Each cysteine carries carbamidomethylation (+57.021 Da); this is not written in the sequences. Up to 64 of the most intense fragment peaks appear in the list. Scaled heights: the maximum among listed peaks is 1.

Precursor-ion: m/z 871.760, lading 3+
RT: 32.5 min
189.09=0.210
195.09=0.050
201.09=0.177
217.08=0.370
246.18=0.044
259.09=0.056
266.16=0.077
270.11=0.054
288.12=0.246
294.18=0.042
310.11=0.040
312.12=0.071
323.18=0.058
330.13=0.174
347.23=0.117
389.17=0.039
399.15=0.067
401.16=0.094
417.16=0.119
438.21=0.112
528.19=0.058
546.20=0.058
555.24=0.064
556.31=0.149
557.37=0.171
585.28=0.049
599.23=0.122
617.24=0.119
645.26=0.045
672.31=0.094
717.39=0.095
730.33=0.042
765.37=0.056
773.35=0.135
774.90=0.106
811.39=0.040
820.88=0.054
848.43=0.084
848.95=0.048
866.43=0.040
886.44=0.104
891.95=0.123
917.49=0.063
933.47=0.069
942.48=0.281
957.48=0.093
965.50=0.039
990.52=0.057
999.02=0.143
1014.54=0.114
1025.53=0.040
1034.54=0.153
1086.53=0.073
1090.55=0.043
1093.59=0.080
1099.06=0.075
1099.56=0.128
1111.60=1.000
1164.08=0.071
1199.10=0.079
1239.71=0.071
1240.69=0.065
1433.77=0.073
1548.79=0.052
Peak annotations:
y2	246.18
y3	347.23
y5	557.37
y9	917.49
y10	1014.54
y11	1111.60
y11^2	556.31
y12	1239.71
y14	1433.77
y14^2	717.39
y15	1548.79
y15^2	774.90
y16^2	848.43
y17^2	891.95
y18^2	942.48
y19^2	999.02
y20^2	1034.54
y21^2	1099.06
y23^2	1199.10
b2	217.08
b3	288.12
b4	417.16
b5	546.20
b6	617.24
b7	730.33
y11-18	1093.59
y18-18^2	933.47
y19-17^2	990.52
y20-18^2	1025.53
y21-17^2	1090.55
b3-18	270.11
b4-18	399.15
b5-18	528.19
b6-18	599.23
a2	189.09
a4	389.17
internal GH	195.09
internal EA	201.09
internal EE	259.09
internal HK	266.16
internal N(deam)GH	310.11
internal EAE-18	312.12
internal GHK	323.18
internal EAE	330.13
internal AEEA	401.16
internal N(deam)GHK	438.21
internal PPGSSE	555.24
y21^2 M+1	1099.56
Top hit: SEAEEAITSFN(deam)GHKPPGSSEPITVK (confidence 0.99)
Mods: deamidation on N11 | Molecular formula: C113H177N29O42 | Calculated monoisotopic mass: 2612.2606 Da | Intensity explained: 85% | Backbone bonds with an ion: 17 of 24 | From protein: ELAV-like protein 1 (ELAVL1, Q15717) | Residues: 158-182 | Protein's organism: Homo sapiens | Order not shown by the fragments: S1-E2, G12-H13, G17-E20, P21-I22, V24-K25

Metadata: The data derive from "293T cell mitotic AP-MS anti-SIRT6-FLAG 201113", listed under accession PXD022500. The sample was sourced from Homo sapiens. Protein cleavage by trypsin. Which instrument and fragmentation? Q Exactive HF and HCD.